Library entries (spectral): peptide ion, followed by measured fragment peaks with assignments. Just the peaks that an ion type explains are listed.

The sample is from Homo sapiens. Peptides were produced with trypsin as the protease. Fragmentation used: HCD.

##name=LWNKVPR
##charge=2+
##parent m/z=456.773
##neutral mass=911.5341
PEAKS
159.091  16.7 Imm-W; 175.118  10.1 y1; 243.146  3.6 NK internal; 255.143  5.7 y2-NH3; 272.173  47.9 y2
300.169  19.9 b2; 307.192  10.4 y5++; 342.212  3.6 NKV internal; 371.239  20.4 y3; 391.717  9.4 y6-NH3++
400.230  28.3 y6++; 448.261  3.7 prec-NH3++; 499.332  23.3 y4; 596.350  12.2 y5-NH3; 613.375  100.0 y5
799.454  16.6 y6
How sure: very strong, 99%